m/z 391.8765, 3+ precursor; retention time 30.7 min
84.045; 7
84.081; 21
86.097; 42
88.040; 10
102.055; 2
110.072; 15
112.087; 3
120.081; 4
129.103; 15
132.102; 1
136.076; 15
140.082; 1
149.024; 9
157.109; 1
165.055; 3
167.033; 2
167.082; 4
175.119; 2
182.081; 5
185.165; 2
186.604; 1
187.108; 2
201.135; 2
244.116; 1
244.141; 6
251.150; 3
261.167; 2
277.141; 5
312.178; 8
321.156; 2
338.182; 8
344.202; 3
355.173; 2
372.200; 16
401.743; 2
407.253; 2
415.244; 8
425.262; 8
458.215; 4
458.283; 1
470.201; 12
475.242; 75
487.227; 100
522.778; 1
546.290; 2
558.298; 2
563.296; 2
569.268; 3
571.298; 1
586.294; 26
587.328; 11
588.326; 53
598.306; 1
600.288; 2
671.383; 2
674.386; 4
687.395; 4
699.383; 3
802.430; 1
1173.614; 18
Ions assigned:
b4+ 487.227
y3+ 475.242
y4+ 588.326
imm L/I 86.097
b5+ 586.294
parent+ 1173.614
b3+ 372.200
imm Y 136.076
imm H 110.072
b4-NH3+ 470.201
imm D 88.040
y2+ 338.182
imm Q-NH3 84.045
b2+ 244.141
y1+ 182.081
y3-NH3+ 458.215
y5+ 687.395
y5++ 344.202
b6+ 699.383
LH internal 251.150
b5-NH3+ 569.268
imm R-NH3 112.087
a6+ 671.383
LHR internal 407.253
y2-NH3+ 321.156
a5+ 558.298
b3-NH3+ 355.173
b3++ 186.604
b4++ 244.116
y4-NH3+ 571.298
Likeliest peptide: RSQDVLHRY (confidence 0.99)
Modifications: none
Chemical formula: C50H80N18O15
Calculated mass: 1172.6051 Da
Error: +2.2 ppm
From protein: Protein MON2 homolog (MON2, Q7Z3U7)
Position in protein: 1614-1622
Taxon: Homo sapiens
Neutral mass: 1172.608 Da

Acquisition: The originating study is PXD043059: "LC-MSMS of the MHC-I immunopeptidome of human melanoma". The biological material was derived from Homo sapiens. The sample: extract: MHC class I immunoprecipitated peptides. Peptides analyzed as is, no protease digest. Spectra were acquired on orbitrap.